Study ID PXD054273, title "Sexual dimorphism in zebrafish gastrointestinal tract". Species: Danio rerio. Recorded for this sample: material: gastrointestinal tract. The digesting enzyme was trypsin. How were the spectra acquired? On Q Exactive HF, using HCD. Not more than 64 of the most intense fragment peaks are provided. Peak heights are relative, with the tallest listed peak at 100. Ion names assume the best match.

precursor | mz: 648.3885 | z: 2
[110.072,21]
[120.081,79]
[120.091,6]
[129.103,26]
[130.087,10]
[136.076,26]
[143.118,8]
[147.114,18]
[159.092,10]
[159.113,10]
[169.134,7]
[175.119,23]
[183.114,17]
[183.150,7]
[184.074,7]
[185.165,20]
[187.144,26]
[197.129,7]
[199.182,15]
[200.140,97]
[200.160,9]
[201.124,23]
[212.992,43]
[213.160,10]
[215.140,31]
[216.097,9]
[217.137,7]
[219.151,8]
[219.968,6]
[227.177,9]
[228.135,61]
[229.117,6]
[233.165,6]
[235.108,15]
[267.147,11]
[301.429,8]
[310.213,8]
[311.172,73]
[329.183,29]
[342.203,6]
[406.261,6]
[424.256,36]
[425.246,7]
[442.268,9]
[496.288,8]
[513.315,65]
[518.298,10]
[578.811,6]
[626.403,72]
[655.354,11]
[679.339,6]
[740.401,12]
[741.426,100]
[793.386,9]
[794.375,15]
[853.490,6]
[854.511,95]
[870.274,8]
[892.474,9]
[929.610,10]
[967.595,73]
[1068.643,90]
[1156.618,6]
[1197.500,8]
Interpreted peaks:
y1 175.12
y5 513.32
y6 626.40
y7 741.43
y8 854.51
y9 967.60
y10 1068.64
b2 228.14
b3 329.18
b4 442.27
y5-NH3 496.29
b3-H2O 311.17
b4-H2O 424.26
a2 200.14
int LT-CO 187.14
int LT-H2O 197.13
int LI-CO 199.18
int ID-CO 201.12
int LT 215.14
int LI 227.18
int ID 229.12
int LID 342.20
Match: NLTLIDLPGIAR - secure, 99%
Formula: C58H102N16O17 | Theoretical neutral mass: 1294.7609 Da | Error: +1.2 ppm | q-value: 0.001 | Protein match: Myxovirus (Influenza virus) resistance G isoform X1 (mxg, A0A8M3APM4) | Cleavage: one end was not made by the enzyme